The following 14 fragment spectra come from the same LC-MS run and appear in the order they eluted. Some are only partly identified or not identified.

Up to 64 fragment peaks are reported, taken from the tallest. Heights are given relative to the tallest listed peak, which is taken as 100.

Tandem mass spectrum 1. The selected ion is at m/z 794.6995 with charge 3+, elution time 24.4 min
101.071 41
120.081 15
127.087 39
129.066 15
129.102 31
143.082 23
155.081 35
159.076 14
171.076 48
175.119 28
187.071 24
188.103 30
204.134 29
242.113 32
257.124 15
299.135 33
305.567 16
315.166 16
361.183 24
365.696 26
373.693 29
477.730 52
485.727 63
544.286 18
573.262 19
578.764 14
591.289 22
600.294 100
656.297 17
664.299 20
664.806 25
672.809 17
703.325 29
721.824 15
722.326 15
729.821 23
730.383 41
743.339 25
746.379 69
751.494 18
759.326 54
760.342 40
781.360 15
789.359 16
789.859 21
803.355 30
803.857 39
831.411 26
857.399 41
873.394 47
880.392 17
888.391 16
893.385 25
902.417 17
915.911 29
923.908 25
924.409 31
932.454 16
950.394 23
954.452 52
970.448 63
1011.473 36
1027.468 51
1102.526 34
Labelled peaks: y10++ (485.727) | y10 (970.448) | b8 (759.326) | y11 (1027.468) | y9 (873.394) | immonium Q (101.071) | y8 (760.342) | b18-NH3++ isotope (803.857) | internal GPSG (299.135) | internal PGS (242.113) | b21-NH3++ isotope (924.409) | y1-H2O (129.102) | b18-NH3++ (803.355) | y2 (204.134) | y7 (703.325) | b21-NH3++ (923.908) | b2 (187.071) | b6 (573.262) | b20-NH3++ (880.392) | y3-H2O (315.166) | internal GAQ (257.124) | b13++ (578.764) | a2 (159.076)
Matches: {"GESGNKGEPGSVGAQGPP[Oxidation]GPSGEEGK": "30%"}
Observed mass: 2381.077 Da

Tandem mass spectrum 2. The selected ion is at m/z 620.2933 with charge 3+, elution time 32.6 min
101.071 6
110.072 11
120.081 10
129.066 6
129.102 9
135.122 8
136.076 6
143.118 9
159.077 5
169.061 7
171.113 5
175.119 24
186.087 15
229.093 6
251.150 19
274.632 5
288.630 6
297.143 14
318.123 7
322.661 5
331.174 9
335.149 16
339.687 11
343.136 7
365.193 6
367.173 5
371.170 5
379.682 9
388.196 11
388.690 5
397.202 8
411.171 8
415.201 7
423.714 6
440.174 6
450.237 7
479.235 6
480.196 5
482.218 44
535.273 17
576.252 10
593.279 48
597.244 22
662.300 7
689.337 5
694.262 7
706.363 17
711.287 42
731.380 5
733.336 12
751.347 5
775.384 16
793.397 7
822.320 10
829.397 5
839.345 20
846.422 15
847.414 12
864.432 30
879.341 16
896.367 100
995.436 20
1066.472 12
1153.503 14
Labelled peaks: y7 (896.367) | b5 (593.279) | y3 (482.218) | y5 (711.287) | b8 (864.432) | y1 (175.119) | y4 (597.244) | y8 (995.436) | y6 (839.345) | b2 (251.150) | b6 (706.363) | y7-NH3 (879.341) | b7-H2O (775.384) | y2 (335.149) | b8-H2O (846.422) | internal GQ (186.087) | y10 (1153.503) | b5++ (297.143) | y9 (1066.472) | immonium H (110.072) | b7-H2O++ (388.196) | immonium F (120.081) | y6-NH3 (822.320) | b5-NH3 (576.252) | internal AV-CO (143.118) | b7++ (397.202) | y6-H2O++ (411.171) | b7 (793.397) | y5-NH3 (694.262) | internal NNN (343.136) | y2-NH3 (318.123) | b4 (479.235) | b3 (365.193) | immonium Q (101.071) | internal NN (229.093) | b8-H2O++ (423.714) | b5-NH3++ (288.630) | y7-NH3++ (440.174) | internal SA (159.077) | internal AV (171.113) | b7-NH3++ (388.690) | internal HNNN (480.196)
Matches: {"LHNNNISAVGQNDFC[Carbamidomethyl]R": "99%"}
Modified residues: carbamidomethylation on C15
Precursor mass error: +2.2 ppm
Intensity explained: 80%
Observed mass: 1857.858 Da
Termini: one end was not made by the enzyme
Residues the ladder does not order: L1-H2

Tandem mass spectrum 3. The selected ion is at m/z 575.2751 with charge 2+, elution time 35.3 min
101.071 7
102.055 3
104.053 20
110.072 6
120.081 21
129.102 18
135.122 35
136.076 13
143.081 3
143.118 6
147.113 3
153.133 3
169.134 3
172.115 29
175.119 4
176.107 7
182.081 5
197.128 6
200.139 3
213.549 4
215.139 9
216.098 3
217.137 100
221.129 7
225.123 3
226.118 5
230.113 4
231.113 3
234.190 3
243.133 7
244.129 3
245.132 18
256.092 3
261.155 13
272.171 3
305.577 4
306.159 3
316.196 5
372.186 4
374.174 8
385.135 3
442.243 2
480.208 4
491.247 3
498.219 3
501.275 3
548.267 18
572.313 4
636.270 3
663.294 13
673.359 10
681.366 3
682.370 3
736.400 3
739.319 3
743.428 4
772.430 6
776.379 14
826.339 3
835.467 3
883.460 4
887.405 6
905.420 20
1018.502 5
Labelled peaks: a2 (217.137) | immonium M (104.053) | y8 (905.420) | y1-H2O (129.102) | b2 (245.132) | y5 (548.267) | y7 (776.379) | y2 (261.155) | y6 (663.294) | internal IE-CO (215.139) | b3 (374.174) | internal IE (243.133) | y8-H2O (887.405) | y9 (1018.502) | y3-H2O (372.186) | immonium E (102.055) | y1 (147.113) | y4 (491.247) | internal IE-H2O (225.123) | y2-NH3 (244.129)
Matches: {"MIELDGTENK": "85%", "MLELDGTENK": "10%"}
These differ only by I and L, which have the same mass.
Modified residues: none
Precursor mass error: -2.3 ppm
Intensity explained: 53%
Observed mass: 1148.536 Da
Termini: one end was not made by the enzyme
Residues the ladder does not order: T7-E8

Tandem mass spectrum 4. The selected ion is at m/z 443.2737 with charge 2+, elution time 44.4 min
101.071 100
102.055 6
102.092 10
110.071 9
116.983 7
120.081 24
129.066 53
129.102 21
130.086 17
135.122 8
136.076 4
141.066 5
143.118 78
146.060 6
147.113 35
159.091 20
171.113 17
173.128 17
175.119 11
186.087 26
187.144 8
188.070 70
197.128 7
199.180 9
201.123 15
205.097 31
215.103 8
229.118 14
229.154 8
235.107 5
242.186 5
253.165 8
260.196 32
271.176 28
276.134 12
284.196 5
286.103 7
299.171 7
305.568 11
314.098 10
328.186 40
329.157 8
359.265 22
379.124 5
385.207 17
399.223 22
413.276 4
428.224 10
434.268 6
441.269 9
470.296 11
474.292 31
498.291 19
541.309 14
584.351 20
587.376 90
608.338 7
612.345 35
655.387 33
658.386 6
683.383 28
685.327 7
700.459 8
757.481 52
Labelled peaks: a2 (101.071) | y5 (587.376) | b2 (129.066) | y7 (757.481) | internal IDV (328.186) | y1 (147.113) | y2 (260.196) | y4 (474.292) | a4 (271.176) | b3 (186.087) | y3 (359.265) | internal GIID (399.223) | y1-H2O (129.102) | y1-NH3 (130.086) | internal IIDV (441.269) | y6 (700.459) | b7-H2O (608.338) | b4 (299.171) | p-H2O++ (434.268) | internal GII (284.196) | y2-H2O (242.186)
Matches: {"GAGIIDVIK": "99%"}
Modified residues: none
Precursor mass error: -0.3 ppm
Intensity explained: 48%
Observed mass: 884.533 Da
Termini: one end was not made by the enzyme
Residues the ladder does not order: G1-A2

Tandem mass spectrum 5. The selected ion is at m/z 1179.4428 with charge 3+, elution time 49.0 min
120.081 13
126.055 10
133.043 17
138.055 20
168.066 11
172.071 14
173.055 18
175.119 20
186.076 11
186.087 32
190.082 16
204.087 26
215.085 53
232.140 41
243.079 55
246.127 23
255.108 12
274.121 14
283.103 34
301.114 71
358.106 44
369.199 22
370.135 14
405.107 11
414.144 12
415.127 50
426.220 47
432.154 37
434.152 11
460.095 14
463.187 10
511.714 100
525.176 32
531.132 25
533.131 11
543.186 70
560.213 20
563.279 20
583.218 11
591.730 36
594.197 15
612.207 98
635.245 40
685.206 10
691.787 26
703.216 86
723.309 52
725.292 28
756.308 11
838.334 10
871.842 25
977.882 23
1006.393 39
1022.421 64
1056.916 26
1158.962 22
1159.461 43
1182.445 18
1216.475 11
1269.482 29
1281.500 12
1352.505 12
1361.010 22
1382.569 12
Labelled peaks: y9++ (511.714) | b6 (703.216) | internal DGQ (301.114) | b5 (543.186) | y9 (1022.421) | b2 (243.079) | a2 (215.085) | y6 (723.309) | b4 (415.127) | y4 (426.220) | b3 (358.106) | y21++ isotope (1159.461) | y2 (232.140) | y11++ (635.245) | y18++ (1006.393) | internal SC[Carbamidomethyl]PS (432.154) | y10++ (591.730) | internal GQ (186.087) | b5-H2O (525.176) | y11 (1269.482) | y19++ (1056.916) | y12++ (691.787) | y15++ (871.842) | internal C[Carbamidomethyl]I-CO (246.127) | y17++ (977.882) | y21++ (1158.962) | y3 (369.199) | y24++ (1361.010) | y1 (175.119) | y5 (563.279) | internal DG (173.055) | y10 (1182.445) | immonium C(cam) (133.043) | internal C[Carbamidomethyl]I (274.121) | immonium F (120.081) | y12 (1382.569) | y24-NH3++ (1352.505) | y10-NH3++ (583.218) | internal C[Carbamidomethyl]ED (405.107) | internal C[Carbamidomethyl]IC[Carbamidomethyl] (434.152) | y22++ (1216.475) | y13++ (756.308) | y7 (838.334) | b6-H2O (685.206) | y8++ (463.187)
Matches: {"C[Pyro-carbamidomethyl]VDGQC[Carbamidomethyl]IC[Carbamidomethyl]EDGFTGPDC[Carbamidomethyl]AELSC[Carbamidomethyl]PSDC[Carbamidomethyl]HGHGR": "75%"}
Observed mass: 3535.307 Da

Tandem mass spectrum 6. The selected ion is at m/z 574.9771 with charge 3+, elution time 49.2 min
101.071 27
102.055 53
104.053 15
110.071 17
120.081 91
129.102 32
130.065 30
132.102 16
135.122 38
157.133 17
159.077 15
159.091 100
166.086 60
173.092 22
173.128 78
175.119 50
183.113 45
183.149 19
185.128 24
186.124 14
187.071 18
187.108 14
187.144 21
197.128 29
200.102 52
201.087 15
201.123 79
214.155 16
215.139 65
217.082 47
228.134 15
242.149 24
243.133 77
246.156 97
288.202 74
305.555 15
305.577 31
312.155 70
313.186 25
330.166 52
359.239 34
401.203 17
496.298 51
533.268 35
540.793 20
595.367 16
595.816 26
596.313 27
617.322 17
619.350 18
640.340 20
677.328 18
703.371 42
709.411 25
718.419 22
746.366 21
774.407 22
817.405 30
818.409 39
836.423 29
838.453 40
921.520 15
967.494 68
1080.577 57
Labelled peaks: y2 (246.156) | y1 (175.119) | y7 (703.371) | b8-H2O (818.409) | y5 (533.268) | b8 (836.423) | y8 (774.407) | immonium H (110.071) | a2 (187.108)
Matches: {"VDNHIGISIAGLTADAR": "90%"}
Modified residues: none
Precursor mass error: +2.0 ppm
Intensity explained: 15%
Observed mass: 1721.909 Da
Termini: one end was not made by the enzyme
Residues the ladder does not order: V1-S8, G11-L12, T13-D15

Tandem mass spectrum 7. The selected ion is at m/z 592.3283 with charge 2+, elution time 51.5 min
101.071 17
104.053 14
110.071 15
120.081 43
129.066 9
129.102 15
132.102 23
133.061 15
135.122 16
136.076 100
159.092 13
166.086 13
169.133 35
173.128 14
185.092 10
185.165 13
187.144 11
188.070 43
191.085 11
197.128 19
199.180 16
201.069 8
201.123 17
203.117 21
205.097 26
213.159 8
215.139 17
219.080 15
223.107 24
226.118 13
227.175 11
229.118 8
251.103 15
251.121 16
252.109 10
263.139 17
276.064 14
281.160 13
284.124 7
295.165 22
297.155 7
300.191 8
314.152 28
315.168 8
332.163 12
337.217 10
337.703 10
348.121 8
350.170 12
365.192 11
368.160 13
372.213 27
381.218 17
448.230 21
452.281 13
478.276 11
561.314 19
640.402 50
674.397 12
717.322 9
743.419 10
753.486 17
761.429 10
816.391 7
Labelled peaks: none made
Matches: no reliable match
Observed mass: 1182.642 Da

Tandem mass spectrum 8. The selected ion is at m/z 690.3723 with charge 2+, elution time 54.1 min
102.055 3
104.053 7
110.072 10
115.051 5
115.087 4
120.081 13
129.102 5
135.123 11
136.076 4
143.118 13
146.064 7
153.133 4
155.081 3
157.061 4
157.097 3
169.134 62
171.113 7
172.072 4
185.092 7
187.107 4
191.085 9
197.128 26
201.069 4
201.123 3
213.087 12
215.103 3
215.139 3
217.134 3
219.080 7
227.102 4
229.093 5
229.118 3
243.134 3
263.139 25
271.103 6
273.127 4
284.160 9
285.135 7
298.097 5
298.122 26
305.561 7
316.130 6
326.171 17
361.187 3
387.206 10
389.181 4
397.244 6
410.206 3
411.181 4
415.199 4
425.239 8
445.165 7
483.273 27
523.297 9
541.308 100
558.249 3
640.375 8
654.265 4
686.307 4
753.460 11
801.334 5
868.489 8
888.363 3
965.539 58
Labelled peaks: y5 (541.308) | internal PV-CO (169.134) | y9 (965.539) | y9++ (483.273) | internal PV (197.128) | b3-H2O (298.122) | internal PDL (326.171) | immonium F (120.081) | internal PD (213.087) | y7 (753.460) | y1-H2O (135.123) | a4 (387.206) | a2 (191.085) | internal SPV (284.160) | y5-H2O (523.297) | internal VPDL (425.239) | y6 (640.375) | y8 (868.489) | internal SP (185.092) | b2 (219.080) | immonium M (104.053) | b3 (316.130) | internal PGSF (389.181) | b4 (415.199) | y1 (153.133) | b2-H2O (201.069) | internal SP-CO (157.097) | internal DL-CO (201.123) | internal PG (155.081) | internal DL (229.118)
Matches: {"MSPVPDLVPGSFK[Label:13C(6)]": "99%"}
Modified residues: a heavy SILAC label on K13
Precursor mass error: +2.8 ppm
Intensity explained: 72%
Observed mass: 1378.730 Da
Residues the ladder does not order: M1-S2, P9-F12

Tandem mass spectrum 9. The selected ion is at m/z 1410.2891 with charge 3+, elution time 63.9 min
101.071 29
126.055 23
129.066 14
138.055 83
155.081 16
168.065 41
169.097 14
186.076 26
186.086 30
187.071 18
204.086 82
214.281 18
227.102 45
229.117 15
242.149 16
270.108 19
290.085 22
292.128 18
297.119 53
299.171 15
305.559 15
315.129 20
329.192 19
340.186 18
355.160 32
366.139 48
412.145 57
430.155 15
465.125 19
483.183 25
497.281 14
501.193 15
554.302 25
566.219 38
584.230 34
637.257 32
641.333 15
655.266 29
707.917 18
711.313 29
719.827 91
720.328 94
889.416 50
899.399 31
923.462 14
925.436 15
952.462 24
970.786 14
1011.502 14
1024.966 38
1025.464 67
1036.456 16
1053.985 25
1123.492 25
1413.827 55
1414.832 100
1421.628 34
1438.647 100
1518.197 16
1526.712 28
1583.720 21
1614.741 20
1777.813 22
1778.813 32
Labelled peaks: y13 (1438.647) | y13++ isotope (720.328) | y13++ (719.827) | b4-H2O (412.145) | b3-H2O (297.119) | y16++ (889.416) | y26++ (1421.628) | b6-H2O (584.230) | y16 isotope (1778.813) | y8 (899.399) | b7-H2O (655.266) | y13-NH3++ (711.313) | immonium Q (101.071) | b5-H2O (483.183) | y10 (1123.492) | y16 (1777.813) | y29++ (1583.720) | b3 (315.129) | b2 (187.071) | internal PEI (340.186) | y9 (1036.456) | b5 (501.193) | b4 (430.155)
Matches: {"EGQDATAC[Carbamidomethyl]EVNPLAC[Carbamidomethyl]LSQ[Deamidated]TATC[Carbamidomethyl]APEIPAFSHGGFAYRDN picked at isotope +2": "45%", "EGQDATAC[Carbamidomethyl]EVN[Deamidated]PLAC[Carbamidomethyl]LSQTATC[Carbamidomethyl]APEIPAFSHGGFAYRDN picked at isotope +2": "45%"}
Observed mass: 4227.845 Da (M+2 peak)

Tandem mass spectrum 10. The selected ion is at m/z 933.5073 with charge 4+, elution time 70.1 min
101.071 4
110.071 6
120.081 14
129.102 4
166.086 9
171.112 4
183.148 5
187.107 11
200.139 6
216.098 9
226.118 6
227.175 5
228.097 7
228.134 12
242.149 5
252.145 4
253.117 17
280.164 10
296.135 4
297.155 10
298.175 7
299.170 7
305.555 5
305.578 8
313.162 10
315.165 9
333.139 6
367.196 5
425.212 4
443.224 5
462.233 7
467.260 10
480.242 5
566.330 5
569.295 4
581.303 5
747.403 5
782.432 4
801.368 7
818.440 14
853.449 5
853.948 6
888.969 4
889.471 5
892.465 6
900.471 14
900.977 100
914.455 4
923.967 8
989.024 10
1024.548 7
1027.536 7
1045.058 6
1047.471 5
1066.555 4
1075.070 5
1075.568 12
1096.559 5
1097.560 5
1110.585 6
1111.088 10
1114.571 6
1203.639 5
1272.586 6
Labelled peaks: b9 (801.368) | b3-H2O (228.097) | b11 (1027.536) | immonium H (110.071) | b4 (333.139) | b12 (1114.571) | b12-H2O isotope (1097.560) | b12-H2O (1096.559) | b10 (914.455)
Matches: {"SSASPTGNVLLSPLSVATALSALSLGAEHRTESVIHR picked at isotope +2": "60%"}
Observed mass: 3730.000 Da (M+2 peak)

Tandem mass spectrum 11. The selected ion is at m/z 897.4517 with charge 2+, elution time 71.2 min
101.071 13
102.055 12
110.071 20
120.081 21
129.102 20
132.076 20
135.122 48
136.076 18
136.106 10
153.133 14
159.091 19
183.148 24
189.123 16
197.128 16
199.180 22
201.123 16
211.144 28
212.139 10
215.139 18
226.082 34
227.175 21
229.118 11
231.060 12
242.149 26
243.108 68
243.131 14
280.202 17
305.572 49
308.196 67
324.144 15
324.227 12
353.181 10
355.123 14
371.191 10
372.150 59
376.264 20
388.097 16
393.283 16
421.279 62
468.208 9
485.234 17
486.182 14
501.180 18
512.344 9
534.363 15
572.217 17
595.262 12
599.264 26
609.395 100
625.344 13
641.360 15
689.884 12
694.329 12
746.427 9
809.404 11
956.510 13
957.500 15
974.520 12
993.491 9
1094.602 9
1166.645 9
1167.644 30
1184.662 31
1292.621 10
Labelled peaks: b2 (243.108) | b3 (372.150) | b2-NH3 (226.082) | immonium H (110.071) | immonium W (159.091) | b4 (485.234) | y2 (189.123) | b3-NH3 (355.123) | y5 (625.344) | immonium Q (101.071) | immonium E (102.055) | internal QEL-H2O (353.181) | internal QEL (371.191) | b4-NH3 (468.208)
Matches: {"NQELQWVEAAHWIGL": "80%"}
Observed mass: 1792.889 Da

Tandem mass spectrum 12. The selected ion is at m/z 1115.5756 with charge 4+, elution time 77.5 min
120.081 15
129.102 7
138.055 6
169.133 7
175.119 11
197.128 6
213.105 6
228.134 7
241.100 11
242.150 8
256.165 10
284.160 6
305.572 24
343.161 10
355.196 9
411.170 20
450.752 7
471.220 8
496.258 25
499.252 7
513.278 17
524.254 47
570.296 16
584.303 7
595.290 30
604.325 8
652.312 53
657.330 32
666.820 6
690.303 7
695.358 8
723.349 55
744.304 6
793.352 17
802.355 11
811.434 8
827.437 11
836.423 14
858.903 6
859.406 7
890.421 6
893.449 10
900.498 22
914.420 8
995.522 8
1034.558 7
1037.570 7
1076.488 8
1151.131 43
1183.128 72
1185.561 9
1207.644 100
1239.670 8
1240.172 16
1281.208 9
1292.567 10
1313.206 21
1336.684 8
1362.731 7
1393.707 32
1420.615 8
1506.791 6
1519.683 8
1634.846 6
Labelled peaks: y21++ (1183.128) | y21-CH4SO++ (1151.131) | y8 (900.498) | y23++ (1313.206) | y22++ isotope (1240.172) | immonium F (120.081) | b15-H2O++ (802.355) | y1 (175.119) | y23-CH4SO++ (1281.208) | b11 (1185.561) | y22++ (1239.670) | y8++ (450.752) | b16-H2O++ isotope (859.406) | y18++ (1034.558) | y24++ (1362.731) | b12++ (666.820) | b7 (744.304) | b16-H2O++ (858.903)
Matches: {"AADEDELKEIAFDSSLVFIPAEFRPAPLQNMLPSLM[Oxidation]APLR picked at isotope +1": "45%", "AADEDELKEIAFDSSLVFIPAEFRPAPLQNMLP[Oxidation]SLMAPLR picked at isotope +1": "25%", "AADEDELKEIAFDSSLVFIPAEFRPAPLQNMLPSLMAP[Oxidation]LR picked at isotope +1": "20%"}
Too few site-determining ions to place the modification firmly.
Observed mass: 4458.273 Da (M+1 peak)

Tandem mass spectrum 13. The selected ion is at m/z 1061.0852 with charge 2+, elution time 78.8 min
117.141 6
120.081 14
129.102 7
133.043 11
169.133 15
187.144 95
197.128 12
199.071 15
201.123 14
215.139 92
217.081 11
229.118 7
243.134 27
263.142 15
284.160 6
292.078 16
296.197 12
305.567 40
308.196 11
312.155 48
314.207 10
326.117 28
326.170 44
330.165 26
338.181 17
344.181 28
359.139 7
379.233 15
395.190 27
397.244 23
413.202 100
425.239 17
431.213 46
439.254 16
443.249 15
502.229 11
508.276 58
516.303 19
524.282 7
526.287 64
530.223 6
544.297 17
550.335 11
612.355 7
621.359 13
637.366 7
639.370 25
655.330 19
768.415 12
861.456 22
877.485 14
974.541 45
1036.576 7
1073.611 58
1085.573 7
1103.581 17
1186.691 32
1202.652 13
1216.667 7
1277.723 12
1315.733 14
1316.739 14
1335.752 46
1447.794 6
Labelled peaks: b4-H2O (413.202) | a2 (187.144) | b2 (215.139) | b5-H2O (526.287) | internal IES-H2O (312.155) | b4 (431.213) | y12 (1335.752) | b3-H2O (326.170) | b3 (344.181) | internal IE (243.134) | internal IES (330.165) | b6-H2O (639.370) | a5 (516.303) | internal ISH (338.181) | b5 (544.297) | internal LEPV (439.254) | internal ES-H2O (199.071) | y2 (263.142) | internal IESI (443.249) | internal SI (201.123) | internal SIL-H2O (296.197) | b7-H2O (768.415) | b2-H2O (197.128) | internal ES (217.081) | internal SIL (314.207) | y5 (612.355) | internal PVAQQI (637.366) | internal PVAQQ (524.282)
Matches: {"TIESILEPVAQQISHLVIM": "90%"}
Modified residues: none
Precursor mass error: +0.3 ppm
Intensity explained: 57%
Observed mass: 2120.156 Da
Termini: one end was not made by the enzyme
Residues the ladder does not order: T1-I2, L6-E7, P8-S14, H15-V17, I18-M19

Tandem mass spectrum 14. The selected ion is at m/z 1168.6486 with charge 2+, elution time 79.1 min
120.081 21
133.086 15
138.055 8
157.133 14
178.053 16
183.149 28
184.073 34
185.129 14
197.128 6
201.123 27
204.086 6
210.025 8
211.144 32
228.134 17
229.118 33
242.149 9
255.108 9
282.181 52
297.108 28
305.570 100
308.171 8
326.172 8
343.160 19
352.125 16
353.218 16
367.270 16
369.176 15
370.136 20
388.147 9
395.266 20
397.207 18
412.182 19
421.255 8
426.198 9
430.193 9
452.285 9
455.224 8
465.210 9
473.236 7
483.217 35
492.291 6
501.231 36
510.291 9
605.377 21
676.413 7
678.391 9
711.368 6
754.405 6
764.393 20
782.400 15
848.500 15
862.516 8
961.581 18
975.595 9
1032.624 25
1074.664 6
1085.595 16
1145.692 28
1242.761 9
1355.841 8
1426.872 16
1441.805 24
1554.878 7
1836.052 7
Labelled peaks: internal APL (282.181) | b6 (501.231) | b6-H2O (483.217) | b2 (229.118) | y2 (297.108) | a2 (201.123) | y14 (1441.805) | b9-H2O (764.393) | internal PLAI (395.266) | b5-H2O (412.182) | b4 (343.160) | internal LGG (228.134) | internal APLA (353.218) | y10 (1085.595) | b9 (782.400) | internal PLAIG (452.285) | b5 (430.193) | internal AIG (242.149) | internal LGH (308.171) | internal LGHL (421.255) | y15 (1554.878) | y18 (1836.052) | a6 (473.236) | b8 (711.368) | a9 (754.405)
Matches: {"DLGGSAPLAIGLSVALGHLLAIDY": "90%"}
Modified residues: none
Precursor mass error: +1.7 ppm
Intensity explained: 42%
Observed mass: 2335.283 Da
Termini: one end was not made by the enzyme
Residues the ladder does not order: D1-L2, P7-L8, G11-V14, A15-I22, D23-Y24

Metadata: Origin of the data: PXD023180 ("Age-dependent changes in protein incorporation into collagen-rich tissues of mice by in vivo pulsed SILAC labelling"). Material from Mus musculus was analysed. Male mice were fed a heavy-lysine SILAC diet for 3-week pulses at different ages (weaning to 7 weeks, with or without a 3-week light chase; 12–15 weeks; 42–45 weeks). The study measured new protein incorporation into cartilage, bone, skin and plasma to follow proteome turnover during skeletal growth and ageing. Conditions of this sample: treatment: pulsed SILAC heavy lysine diet. Digestion protease: trypsin. Precursors were fragmented using HCD.